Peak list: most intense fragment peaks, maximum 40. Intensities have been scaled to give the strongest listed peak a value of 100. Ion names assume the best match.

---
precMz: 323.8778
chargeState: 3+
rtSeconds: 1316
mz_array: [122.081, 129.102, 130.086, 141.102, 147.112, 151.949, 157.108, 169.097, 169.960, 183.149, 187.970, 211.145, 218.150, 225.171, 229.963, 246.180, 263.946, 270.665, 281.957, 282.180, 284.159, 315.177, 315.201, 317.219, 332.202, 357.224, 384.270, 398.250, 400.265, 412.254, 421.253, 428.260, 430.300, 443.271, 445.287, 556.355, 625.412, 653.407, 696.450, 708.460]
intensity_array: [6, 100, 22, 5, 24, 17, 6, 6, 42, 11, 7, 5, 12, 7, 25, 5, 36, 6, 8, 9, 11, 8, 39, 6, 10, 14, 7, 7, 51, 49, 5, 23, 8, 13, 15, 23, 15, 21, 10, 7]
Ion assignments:
* 147.112 = y1 +K
* 246.180 = y2 +V
* 317.219 = y3 +A
* 430.300 = y4 +I
* 315.177 = b3 +RTG
* 443.271 = b4 +K
* 270.665 = b5(2+) +P
* 653.407 = b6 +I
* 129.102 = y1-18
* 130.086 = y1-17
* 625.412 = a6
* 282.180 = int(PIA)
Best candidate: RTGKPIAVK, probability 99%
Elemental formula: C43H80N14O11
Calculated monoisotopic mass: 968.6131 Da
Precursor error: -1.6 ppm
Intensity explained: 34%
Bonds covered: 6 of 8
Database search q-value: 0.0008
Observed mass: 968.612 Da
Stretches of unproven order: R1-G3

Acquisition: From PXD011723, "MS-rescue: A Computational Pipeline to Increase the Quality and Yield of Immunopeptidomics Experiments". The analysed material came from Homo sapiens. The peptides were not produced by a protease digestion step. Data were collected on Orbitrap Fusion Lumos.